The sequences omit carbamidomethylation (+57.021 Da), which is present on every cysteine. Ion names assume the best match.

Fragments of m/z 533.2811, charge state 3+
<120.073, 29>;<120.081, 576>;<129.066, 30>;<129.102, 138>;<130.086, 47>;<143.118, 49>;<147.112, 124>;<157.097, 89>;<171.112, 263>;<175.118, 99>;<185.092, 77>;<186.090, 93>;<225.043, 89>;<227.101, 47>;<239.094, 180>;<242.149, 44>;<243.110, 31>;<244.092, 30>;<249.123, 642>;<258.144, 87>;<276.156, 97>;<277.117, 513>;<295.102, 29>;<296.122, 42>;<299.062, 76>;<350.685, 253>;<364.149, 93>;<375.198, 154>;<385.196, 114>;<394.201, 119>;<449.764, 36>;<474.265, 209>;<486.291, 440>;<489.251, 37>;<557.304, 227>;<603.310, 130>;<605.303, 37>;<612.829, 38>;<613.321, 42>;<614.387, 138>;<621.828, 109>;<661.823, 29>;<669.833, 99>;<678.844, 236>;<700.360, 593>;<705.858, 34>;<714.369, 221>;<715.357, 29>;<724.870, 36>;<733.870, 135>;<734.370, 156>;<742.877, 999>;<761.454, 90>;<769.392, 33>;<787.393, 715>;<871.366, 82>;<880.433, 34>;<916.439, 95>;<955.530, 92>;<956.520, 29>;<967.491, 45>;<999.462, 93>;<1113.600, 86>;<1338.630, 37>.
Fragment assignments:
y1+ +K	147.11
y2+ +E	276.16
y4+ +PL	486.29
y5+ +K	614.39
y6+ +F	761.45
y7++ +H	449.76
y8+ +G	955.53
y10+ +GT	1113.60
y10++	557.30
y11++ +E	621.83
y12++ +N	678.84
y13++ +A	714.37
y14++ +G	742.88
b2+ +IG	171.11
b3+ +A	242.15
b12++	605.30
y1-H2O+	129.10
y1-NH3+	130.09
y2-H2O+	258.14
y11-H2O++	612.83
y11-NH3++	613.32
y12-H2O++	669.83
y13-NH3++	705.86
y14-H2O++	733.87
y14-NH3++	734.37
a2+	143.12
internal-GA	129.07
internal-GAN	243.11
internal-NE	244.09
Imm-F	120.08
Likeliest peptide: IGANEGTGHFKPLEK (prob. 99%)
Monoisotopic mass: 1596.8260 Da
Precursor error: -2.8 ppm
Cleavages seen: 13 of 14
Source protein: Polycomb group RING finger protein 6 (PCGF6, Q9BYE7)
Location: 260-274
Protein's organism: Homo sapiens

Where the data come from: Sample species: Homo sapiens. Fragmentation: HCD.